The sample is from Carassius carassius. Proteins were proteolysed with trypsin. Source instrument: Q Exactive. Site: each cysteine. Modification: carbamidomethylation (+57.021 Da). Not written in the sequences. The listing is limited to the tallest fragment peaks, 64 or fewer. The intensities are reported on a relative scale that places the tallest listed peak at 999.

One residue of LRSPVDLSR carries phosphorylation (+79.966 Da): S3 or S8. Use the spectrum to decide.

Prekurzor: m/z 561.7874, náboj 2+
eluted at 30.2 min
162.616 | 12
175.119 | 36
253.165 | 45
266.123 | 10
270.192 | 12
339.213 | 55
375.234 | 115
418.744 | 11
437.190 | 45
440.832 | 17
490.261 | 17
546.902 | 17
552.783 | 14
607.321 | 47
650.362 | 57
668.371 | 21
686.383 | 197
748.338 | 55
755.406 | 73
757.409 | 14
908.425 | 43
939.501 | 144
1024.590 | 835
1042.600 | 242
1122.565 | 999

S3 is the site: LRS(ph)PVDLSR. The signal assigned to y3 at 375.234, y4 at 490.261 and y6 at 686.383 is compatible with S3 and not with S8.

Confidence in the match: near certain, 99%
Peak identities:
  175.119 y1
  375.234 y3
  490.261 y4
  686.383 y6
  270.192 b2
  437.190 b3
  748.338 b6
  668.371 y6-18
  755.406 y7-98
  253.165 b2-17
  339.213 b3-98
  650.362 b6-98
  552.783 parent-18^2+
  1122.565 parent